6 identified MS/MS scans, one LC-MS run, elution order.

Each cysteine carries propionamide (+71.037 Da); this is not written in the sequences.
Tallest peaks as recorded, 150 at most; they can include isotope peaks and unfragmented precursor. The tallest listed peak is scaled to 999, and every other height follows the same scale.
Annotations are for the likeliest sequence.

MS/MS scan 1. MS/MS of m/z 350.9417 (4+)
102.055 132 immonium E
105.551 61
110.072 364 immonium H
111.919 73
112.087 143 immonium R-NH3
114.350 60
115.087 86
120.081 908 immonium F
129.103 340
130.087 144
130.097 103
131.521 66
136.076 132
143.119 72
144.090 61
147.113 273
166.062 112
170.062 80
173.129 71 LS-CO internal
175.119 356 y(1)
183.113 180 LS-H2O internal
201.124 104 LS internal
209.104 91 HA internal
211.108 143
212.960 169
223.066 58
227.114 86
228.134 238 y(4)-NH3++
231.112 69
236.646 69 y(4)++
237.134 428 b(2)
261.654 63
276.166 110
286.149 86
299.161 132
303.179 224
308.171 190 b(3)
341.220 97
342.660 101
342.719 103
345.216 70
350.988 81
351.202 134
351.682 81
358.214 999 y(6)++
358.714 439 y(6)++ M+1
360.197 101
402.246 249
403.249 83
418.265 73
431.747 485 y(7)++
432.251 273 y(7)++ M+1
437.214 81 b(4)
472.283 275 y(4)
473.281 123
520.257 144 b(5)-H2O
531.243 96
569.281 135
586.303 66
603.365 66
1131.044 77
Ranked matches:
1. VHAETFSRPLSR via the M+1 peak - 99%

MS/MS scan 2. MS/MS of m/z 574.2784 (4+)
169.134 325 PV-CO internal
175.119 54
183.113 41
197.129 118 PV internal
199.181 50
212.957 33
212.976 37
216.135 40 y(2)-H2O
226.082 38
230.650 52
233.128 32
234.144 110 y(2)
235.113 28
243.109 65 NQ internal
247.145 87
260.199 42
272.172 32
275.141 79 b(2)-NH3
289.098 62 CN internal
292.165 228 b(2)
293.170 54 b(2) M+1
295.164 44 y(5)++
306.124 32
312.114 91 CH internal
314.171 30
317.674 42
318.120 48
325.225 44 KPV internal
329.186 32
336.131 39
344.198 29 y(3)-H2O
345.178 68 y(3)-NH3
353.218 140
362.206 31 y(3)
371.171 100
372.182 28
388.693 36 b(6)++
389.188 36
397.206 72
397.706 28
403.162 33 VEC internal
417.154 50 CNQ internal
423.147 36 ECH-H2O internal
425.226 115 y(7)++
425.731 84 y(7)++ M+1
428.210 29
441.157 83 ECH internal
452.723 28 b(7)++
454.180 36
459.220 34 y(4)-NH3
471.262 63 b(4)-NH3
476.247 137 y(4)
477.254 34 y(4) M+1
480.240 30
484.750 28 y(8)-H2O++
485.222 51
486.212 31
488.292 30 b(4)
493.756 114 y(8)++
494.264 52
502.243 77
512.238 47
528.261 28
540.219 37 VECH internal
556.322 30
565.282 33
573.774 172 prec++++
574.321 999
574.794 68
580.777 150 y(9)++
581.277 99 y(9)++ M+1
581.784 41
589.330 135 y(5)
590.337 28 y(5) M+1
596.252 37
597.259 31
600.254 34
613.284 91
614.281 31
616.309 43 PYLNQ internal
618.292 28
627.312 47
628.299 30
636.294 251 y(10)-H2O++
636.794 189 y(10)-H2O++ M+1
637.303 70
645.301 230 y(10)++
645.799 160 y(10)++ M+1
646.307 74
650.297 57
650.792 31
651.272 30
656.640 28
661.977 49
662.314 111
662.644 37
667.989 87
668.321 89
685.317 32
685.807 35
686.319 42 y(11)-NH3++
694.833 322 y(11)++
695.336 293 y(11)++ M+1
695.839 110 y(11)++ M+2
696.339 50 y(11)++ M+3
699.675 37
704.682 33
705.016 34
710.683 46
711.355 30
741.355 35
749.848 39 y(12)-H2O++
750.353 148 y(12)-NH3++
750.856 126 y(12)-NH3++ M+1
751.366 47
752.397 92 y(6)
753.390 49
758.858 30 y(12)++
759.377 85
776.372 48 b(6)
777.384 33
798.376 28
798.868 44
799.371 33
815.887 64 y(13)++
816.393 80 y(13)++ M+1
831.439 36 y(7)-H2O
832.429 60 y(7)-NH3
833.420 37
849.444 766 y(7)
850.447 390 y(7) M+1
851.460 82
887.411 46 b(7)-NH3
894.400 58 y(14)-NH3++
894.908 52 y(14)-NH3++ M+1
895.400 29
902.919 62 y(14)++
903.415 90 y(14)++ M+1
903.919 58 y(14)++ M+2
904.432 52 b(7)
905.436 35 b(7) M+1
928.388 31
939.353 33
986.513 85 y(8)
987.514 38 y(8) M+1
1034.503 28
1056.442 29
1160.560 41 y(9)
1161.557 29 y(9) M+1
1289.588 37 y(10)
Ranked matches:
1. YKPVCNQVECHPYLNQSK via the M+2 peak - 99%

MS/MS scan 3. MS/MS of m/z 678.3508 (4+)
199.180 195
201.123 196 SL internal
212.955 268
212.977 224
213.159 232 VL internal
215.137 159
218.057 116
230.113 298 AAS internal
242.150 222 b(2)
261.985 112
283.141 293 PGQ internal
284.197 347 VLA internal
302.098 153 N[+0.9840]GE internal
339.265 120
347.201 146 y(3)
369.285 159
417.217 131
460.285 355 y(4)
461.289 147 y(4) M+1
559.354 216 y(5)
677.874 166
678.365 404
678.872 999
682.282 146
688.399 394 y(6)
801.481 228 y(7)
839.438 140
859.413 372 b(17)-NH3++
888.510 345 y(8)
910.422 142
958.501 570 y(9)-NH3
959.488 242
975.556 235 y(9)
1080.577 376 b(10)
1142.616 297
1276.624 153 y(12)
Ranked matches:
1. LQLDRPQAASPGQAN[+0.9840]GESSLEVLATR via the M+1 peak - 85%
2. anything else - 15%

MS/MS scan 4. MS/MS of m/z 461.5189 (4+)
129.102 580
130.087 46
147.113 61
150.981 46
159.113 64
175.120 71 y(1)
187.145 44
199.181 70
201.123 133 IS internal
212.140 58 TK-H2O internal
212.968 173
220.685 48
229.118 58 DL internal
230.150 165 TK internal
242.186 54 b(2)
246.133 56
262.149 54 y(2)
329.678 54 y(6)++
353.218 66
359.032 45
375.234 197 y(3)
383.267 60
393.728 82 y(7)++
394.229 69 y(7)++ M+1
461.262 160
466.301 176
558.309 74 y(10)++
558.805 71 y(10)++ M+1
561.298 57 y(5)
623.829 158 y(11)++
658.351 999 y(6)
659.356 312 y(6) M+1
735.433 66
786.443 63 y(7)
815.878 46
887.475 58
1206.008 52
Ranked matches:
1. LKLLQMDLTKPADISR via the M+1 peak - 99%

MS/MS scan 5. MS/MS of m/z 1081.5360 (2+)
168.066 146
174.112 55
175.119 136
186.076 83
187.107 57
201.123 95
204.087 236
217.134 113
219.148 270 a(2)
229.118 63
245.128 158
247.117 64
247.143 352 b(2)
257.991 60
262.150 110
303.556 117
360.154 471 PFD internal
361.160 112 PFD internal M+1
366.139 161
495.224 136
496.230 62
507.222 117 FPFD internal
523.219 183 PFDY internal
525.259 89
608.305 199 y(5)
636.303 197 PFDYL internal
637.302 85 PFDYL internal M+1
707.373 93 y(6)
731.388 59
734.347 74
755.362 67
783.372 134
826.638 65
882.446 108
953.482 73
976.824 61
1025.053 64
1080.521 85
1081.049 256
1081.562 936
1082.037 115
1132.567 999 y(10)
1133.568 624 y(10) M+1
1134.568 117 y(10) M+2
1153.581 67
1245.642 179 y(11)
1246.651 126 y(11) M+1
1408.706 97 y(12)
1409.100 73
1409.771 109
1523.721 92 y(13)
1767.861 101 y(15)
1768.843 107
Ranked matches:
1. FVFPFDYLPAEQVCTVSK via the M+1 peak - 90%

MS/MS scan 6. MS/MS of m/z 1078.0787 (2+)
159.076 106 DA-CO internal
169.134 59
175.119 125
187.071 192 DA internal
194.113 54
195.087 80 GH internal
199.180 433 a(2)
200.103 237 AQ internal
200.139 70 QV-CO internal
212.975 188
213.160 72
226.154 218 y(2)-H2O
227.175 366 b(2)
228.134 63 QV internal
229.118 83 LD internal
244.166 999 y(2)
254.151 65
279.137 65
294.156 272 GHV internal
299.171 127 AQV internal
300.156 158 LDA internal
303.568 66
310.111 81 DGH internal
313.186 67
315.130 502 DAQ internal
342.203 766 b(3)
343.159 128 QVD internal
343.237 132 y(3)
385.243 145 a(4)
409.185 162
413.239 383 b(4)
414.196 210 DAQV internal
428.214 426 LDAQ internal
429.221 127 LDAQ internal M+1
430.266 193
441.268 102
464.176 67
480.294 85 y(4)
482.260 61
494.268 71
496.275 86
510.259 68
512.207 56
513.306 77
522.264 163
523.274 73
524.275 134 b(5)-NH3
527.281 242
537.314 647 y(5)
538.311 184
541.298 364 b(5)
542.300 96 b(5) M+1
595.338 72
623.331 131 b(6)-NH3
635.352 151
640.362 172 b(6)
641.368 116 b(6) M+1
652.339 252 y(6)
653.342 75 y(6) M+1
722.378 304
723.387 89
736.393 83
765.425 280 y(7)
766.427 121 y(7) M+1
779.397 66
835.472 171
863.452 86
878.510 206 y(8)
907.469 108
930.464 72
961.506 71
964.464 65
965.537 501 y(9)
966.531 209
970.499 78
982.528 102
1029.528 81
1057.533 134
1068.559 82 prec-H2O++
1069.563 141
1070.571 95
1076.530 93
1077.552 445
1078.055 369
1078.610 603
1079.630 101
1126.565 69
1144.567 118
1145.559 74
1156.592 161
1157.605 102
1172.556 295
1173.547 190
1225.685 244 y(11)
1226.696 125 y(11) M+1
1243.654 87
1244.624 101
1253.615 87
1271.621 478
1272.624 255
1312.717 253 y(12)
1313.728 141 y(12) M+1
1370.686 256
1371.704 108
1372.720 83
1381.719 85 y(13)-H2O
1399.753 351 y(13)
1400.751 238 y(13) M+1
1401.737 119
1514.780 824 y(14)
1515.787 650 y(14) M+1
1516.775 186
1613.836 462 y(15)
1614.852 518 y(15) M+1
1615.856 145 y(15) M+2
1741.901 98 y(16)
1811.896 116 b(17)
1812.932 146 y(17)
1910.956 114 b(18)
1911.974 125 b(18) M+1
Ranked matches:
1. LLDAQVDSSFLSLLDGHVPK via the M+1 peak - 99%

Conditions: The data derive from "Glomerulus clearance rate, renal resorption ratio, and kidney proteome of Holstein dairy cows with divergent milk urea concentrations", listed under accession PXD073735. Species of origin: Bos taurus. Sample conditions: strain: German Holstein; material: kidney cortex and medulla; medium: total mixed ration, 15% crude protein. Digest: trypsin. The mass spectrometer was Q Exactive HF.